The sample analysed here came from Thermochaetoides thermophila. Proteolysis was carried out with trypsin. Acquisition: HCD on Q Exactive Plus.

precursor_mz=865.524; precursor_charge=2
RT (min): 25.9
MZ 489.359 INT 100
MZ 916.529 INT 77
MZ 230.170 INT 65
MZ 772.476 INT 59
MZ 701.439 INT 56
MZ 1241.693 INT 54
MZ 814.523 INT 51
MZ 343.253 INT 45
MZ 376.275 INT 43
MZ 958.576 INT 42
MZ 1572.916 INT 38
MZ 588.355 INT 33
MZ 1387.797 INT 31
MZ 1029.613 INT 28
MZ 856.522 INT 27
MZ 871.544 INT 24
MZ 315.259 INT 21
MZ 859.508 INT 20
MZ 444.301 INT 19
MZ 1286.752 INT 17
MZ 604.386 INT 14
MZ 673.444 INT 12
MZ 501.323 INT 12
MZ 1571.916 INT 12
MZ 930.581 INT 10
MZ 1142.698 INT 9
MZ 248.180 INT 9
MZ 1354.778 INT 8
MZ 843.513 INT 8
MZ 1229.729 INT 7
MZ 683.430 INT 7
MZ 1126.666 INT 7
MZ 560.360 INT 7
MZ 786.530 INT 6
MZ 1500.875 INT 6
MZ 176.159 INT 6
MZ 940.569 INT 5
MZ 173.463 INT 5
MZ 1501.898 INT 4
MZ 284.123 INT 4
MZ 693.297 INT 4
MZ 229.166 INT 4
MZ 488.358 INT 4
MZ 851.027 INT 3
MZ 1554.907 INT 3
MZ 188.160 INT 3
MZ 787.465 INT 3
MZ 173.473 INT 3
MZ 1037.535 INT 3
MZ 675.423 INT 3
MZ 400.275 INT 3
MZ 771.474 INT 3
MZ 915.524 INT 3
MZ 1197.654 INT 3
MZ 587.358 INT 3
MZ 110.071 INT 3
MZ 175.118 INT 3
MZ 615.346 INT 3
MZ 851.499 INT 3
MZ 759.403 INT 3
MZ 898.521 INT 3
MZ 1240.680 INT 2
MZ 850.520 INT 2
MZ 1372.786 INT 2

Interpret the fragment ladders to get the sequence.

Precursor at m/z 865.524 and 2+, hence neutral mass 1729.033 Da.

Reading from the C-terminal end, the y series starts at water plus a proton (19.018):
y1 376.275: +357.257 = K(+229.16)
y2 489.359: +113.084 = L/I
y3 604.386: +115.027 = D
y4 675.423: +71.037 = A
y5 772.476: +97.053 = P
y6 859.508: +87.032 = S
y7 916.529: +57.021 = G
y8 1029.613: +113.084 = L/I
y9 1142.698: +113.085 = L/I
y10 1229.729: +87.031 = S
y11 1286.752: +57.023 = G
y12 1387.797: +101.045 = T
Difference between MH+ and the last y ion: 342.24 = L/I with the terminal +229.16

The b ladder begins at 1.007 (a proton) and is read from the N-terminus:
b1 343.253: +342.246 = L/I with the terminal +229.16
b2 444.301: +101.048 = T
b3 501.323: +57.022 = G
b4 588.355: +87.032 = S
b5 701.439: +113.084 = L/I
b6 814.523: +113.084 = L/I
b7 871.544: +57.021 = G
b8 958.576: +87.032 = S
b10 1126.666: +168.090 = perhaps A + P (order unknown)
b11 1241.693: +115.027 = D
b12 1354.778: +113.085 = L/I
MH+ minus water minus the last b ion: 357.25 = K(+229.16)

The peptide matched here is (+229.16)-ITGSLIGSPADIK(+229.16); its mass is calculated as 1729.039 Da. The steps do not tell L from I, so the letters chosen there are not shown by the ladders.

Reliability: firm
Peak annotations: {"489.359": "y2", "916.529": "y7", "230.170": "whole tag", "772.476": "y5", "701.439": "b5", "1241.693": "b11", "814.523": "b6", "343.253": "b1", "376.275": "y1", "958.576": "b8", "588.355": "b4", "1387.797": "y12", "1029.613": "y8", "856.522": "prec-H2O++", "871.544": "b7", "315.259": "a1", "859.508": "y6", "444.301": "b2", "1286.752": "y11", "604.386": "y3", "673.444": "a5", "501.323": "b3", "930.581": "a8", "1142.698": "y9", "1354.778": "b12", "1229.729": "y10", "683.430": "b5-H2O", "1126.666": "b10", "560.360": "a4", "786.530": "a6", "940.569": "b8-H2O", "284.123": "int(PAD)", "675.423": "y4", "587.358": "y3-NH3", "898.521": "y7-H2O"}